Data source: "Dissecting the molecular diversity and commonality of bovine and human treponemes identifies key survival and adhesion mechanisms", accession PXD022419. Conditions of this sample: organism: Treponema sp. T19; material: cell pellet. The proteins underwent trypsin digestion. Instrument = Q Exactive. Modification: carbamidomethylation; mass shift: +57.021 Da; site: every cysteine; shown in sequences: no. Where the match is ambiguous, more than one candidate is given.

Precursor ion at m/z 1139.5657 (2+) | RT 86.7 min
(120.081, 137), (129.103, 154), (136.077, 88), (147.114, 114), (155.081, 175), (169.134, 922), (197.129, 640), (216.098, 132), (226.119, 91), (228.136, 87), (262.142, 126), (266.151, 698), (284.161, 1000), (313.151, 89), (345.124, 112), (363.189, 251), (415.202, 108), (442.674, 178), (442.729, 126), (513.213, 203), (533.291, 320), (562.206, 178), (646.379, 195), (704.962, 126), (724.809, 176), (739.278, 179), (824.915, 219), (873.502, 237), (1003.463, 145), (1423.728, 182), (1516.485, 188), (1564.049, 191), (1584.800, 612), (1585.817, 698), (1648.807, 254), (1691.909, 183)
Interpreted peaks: 147.11 y1 | 262.14 y2 | 363.19 y3 | 533.29 y5 | 646.38 y6 | 873.50 y8 | 1648.81 y15 | 824.92 y15²⁺ | 216.10 b3 | 313.15 b4 | 129.10 y1-H2O | 226.12 int GAP | 266.15 int PVS-H2O | 284.16 int PVS | 415.20 int PVSM
Sequence: SGAPVSMPGMM(ox)ETILNLGLTDK - 50%; else SGAPVSMPGM(ox)METILNLGLTDK - 35%
Too few site-determining ions to place the modification firmly.
Neutral mass: 2277.117 Da